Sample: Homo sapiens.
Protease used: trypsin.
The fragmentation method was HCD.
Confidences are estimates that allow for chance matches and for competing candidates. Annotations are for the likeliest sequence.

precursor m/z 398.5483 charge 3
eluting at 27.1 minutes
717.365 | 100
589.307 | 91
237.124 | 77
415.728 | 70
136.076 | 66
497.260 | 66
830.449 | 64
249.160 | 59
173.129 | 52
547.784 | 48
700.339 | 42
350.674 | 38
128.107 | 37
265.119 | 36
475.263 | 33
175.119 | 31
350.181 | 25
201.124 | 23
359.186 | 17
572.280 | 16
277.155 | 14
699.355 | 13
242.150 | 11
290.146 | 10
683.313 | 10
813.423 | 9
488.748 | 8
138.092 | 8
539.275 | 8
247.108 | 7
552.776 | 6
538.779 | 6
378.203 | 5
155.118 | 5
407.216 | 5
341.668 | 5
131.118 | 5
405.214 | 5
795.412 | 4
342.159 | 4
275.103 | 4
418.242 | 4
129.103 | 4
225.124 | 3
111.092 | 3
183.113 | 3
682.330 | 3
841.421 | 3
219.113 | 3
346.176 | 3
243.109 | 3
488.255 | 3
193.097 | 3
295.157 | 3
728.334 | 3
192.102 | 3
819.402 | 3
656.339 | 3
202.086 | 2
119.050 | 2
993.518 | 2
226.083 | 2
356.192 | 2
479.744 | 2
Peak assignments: imm(Y) at 136.076, a(2) at 173.129, y(1) at 175.119, b(2)-H2O at 183.113, b(2) at 201.124, internal-TY-CO at 237.124, internal-LQ at 242.150, internal-QN at 243.109, internal-TY-H2O at 247.108, internal-YL-CO at 249.160, internal-TY at 265.119, internal-YL at 277.155, y(2) at 290.146, y(5)++ at 295.157, b(3)-H2O at 346.176, y(6)-H2O++ at 350.181, y(6)-NH3++ at 350.674, internal-LQN at 356.192, y(6)++ at 359.186, internal-TYL at 378.203, internal-YLQ at 405.214, y(7)-NH3++ at 407.216, y(7)++ at 415.728, y(3) at 418.242, y(4) at 475.263, y(8)-H2O++ at 488.255, y(8)-NH3++ at 488.748, y(8)++ at 497.260, y(9)-H2O++ at 538.779, y(9)-NH3++ at 539.275, y(9)++ at 547.784, y(5)-NH3 at 572.280, y(5) at 589.307, y(6)-H2O at 699.355, y(6)-NH3 at 700.339, y(6) at 717.365, y(7)-NH3 at 813.423, y(7) at 830.449, y(8) at 993.518
Ranking:
1. VTYLQNGKDR, probability 99%
Modifications: none
Chemical formula: C51H84N16O17
Calculated mass: 1192.6200 Da
Mass error: +2.5 ppm
Bonds covered: 9 of 9
Protein match: Low affinity immunoglobulin gamma Fc region receptor III-B (FCGR3B, O75015)
Organism: Homo sapiens
Neutral mass: 1192.623 Da